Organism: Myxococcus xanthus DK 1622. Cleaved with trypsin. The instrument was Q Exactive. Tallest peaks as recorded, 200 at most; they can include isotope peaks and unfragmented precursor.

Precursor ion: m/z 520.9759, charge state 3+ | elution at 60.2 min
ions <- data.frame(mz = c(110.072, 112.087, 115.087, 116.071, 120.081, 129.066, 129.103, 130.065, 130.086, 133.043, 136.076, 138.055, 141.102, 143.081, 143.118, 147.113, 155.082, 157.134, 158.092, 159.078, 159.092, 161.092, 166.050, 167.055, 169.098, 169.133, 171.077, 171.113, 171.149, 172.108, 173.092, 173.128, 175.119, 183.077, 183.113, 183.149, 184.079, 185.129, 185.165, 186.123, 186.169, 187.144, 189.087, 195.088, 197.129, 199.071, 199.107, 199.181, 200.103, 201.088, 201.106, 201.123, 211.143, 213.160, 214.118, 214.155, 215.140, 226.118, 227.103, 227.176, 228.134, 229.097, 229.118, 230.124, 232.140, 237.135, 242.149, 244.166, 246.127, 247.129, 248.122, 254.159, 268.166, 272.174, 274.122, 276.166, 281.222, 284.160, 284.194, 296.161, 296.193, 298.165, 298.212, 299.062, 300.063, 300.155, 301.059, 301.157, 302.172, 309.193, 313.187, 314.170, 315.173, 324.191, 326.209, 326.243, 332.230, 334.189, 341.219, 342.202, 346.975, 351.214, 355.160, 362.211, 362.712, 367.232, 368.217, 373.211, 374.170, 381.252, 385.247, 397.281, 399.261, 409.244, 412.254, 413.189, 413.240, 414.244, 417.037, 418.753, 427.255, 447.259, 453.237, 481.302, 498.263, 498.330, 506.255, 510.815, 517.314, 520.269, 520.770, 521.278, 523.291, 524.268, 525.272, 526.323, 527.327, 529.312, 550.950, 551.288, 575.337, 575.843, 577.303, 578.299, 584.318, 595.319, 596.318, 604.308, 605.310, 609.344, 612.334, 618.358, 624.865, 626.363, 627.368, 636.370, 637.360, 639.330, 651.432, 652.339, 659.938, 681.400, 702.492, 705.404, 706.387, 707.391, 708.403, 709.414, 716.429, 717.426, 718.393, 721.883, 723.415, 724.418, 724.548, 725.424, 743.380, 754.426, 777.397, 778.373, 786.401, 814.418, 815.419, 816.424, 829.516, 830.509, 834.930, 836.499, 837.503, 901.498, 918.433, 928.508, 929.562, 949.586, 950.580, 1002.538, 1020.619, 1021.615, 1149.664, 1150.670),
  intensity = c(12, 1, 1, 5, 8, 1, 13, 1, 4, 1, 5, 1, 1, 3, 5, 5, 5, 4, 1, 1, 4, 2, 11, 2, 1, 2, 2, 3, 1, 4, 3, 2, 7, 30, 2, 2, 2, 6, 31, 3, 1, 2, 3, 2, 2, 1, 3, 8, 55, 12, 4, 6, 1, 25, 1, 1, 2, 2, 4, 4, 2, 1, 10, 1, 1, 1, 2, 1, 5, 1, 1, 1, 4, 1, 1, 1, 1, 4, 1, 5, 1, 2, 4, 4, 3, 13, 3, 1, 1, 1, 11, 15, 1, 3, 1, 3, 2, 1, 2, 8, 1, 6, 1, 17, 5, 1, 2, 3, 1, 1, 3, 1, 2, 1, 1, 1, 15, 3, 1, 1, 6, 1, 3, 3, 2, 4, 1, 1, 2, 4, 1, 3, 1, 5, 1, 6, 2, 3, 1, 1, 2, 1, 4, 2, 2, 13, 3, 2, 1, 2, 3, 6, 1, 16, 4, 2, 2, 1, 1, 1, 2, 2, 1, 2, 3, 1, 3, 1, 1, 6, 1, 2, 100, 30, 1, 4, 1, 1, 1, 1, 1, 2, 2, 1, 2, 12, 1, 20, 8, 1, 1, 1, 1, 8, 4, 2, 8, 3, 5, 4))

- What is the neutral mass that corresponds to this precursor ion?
  1559.906 Da; that is (m/z − 1.00728) times 3.

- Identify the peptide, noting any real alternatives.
  AQLVEALLPPRPEK (very strong, 99%)

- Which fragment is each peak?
  y6 at 723.415 | b2 at 200.103 | b2-NH3 at 183.077 | y6 isotope at 724.418 | y7 at 836.499 | y6++ at 362.211 | y5 at 626.363 | internal EAL at 314.170 | internal LVEA at 413.240 | internal VEA at 300.155 | y1-H2O at 129.103 | internal EA at 201.088 | b3 at 313.187 | internal VE at 229.118 | y7 isotope at 837.503 | internal LL-CO at 199.181 | y9 at 1020.619 | y8 at 949.586 | internal LVE at 342.202 | internal EALL at 427.255 | internal AL at 185.129 | internal PPR at 351.214 | internal VE-CO at 201.123 | y10 at 1149.664 | y6++ isotope at 362.712 | b5-NH3 at 524.268 | b3-NH3 at 296.161 | y1 at 147.113 | internal PE at 227.103 | y6 2nd isotope at 725.424 | internal AL-CO at 157.134 | y1-NH3 at 130.086 | a2 at 172.108 | y5 isotope at 627.368 | internal LL at 227.176 | b2 isotope at 201.106 | internal ALL at 298.212 | y10 isotope at 1150.670 | y9 isotope at 1021.615 | internal PE-CO at 199.107 | y4 at 529.312 | internal EA-CO at 173.092 | y3 at 373.211 | y6-NH3 at 706.387 | internal LVEA isotope at 414.244 | internal LVE-H2O at 324.191 | b6 at 612.334 | internal LP-CO at 183.149 | internal QL at 242.149 | b2-NH3 isotope at 184.079 | internal QLV at 341.219 | y6-H2O at 705.404 | y10++ at 575.337 | immonium R-NH3 at 112.087 | internal LP at 211.143 | internal EAL isotope at 315.173 | b5-H2O at 523.291 | y11++ at 624.865 | internal VEA isotope at 301.157 | internal QL-CO at 214.155 | b5-NH3 isotope at 525.272 | internal VE isotope at 230.124 | y7++ at 418.753 | internal PR at 254.159 | b4 at 412.254 | y9++ at 510.815 | y10++ isotope at 575.843 | y6-NH3 isotope at 707.391
Probable co-eluting peptide: IVLVTSLAAR (2+, m/z 521.84): y1 at 175.119 | b2 at 213.160 | b3 at 326.243 | y6 at 618.358 | y7 at 717.426 | y8 at 830.509